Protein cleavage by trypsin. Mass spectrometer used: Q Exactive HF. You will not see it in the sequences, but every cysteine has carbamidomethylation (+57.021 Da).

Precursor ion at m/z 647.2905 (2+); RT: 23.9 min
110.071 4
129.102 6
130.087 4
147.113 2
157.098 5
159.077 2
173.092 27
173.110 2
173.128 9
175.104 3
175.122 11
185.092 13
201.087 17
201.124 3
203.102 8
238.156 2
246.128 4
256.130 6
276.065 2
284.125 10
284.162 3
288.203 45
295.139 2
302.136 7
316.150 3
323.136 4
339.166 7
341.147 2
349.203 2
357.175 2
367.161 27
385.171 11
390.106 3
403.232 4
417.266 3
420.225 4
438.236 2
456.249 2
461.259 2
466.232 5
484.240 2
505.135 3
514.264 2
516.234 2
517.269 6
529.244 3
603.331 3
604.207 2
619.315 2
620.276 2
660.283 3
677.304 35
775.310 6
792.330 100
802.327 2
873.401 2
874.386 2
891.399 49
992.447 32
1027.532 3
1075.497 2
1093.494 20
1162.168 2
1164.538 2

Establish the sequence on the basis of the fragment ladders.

The precursor's neutral mass is 1292.566 Da, given m/z 647.2905 and charge 2+.

The y series goes from the C-terminus, and its starting value is water plus a proton (19.018):
y2 288.203: +269.185 = a gap that may be L/I + R (this step gives no order)
y3 403.232: +115.029 = D
y4 517.269: +114.037 = N
y5 677.304: +160.035 = C(+57.02)
y6 792.330: +115.026 = D
y7 891.399: +99.069 = V
y8 992.447: +101.048 = T
y9 1093.494: +101.047 = T
y10 1164.538: +71.044 = A
Last y ion to MH+: 129.04 = E

b series, N-terminal residue first, counted from a proton (1.007):
b2 201.087: +200.080 = a gap that may be A + E (this step gives no order)
b3 302.136: +101.049 = T

Together the steps give EATTVDCND[gap 269.185], with each open stretch written as its mass.

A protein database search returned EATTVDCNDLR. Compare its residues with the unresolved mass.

LR accounts for the 269.185 gap (calc. 269.185).
Whole peptide: calculated 1292.567 Da, measured 1292.566.

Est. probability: 0.99
Matched peaks: 792.330 -> y6+ | 891.399 -> y7+ | 288.203 -> y2+ | 677.304 -> y5+ | 992.447 -> y8+ | 173.092 -> a2+ | 1093.494 -> y9+ | 201.087 -> b2+ | 185.092 -> int(TT-H2O) | 385.171 -> b4-H2O+ | 284.125 -> b3-H2O+ | 173.128 -> int(TV-CO) | 203.102 -> int(TT) | 302.136 -> b3+ | 517.269 -> y4+ | 775.310 -> y6-NH3+ | 403.232 -> y3+ | 505.135 -> int(DCND) | 201.124 -> int(TV) | 660.283 -> y5-NH3+ | 316.150 -> int(TVD) | 390.106 -> int(DCN) | 276.065 -> int(DC) | 484.240 -> b5-H2O+ | 1164.538 -> y10+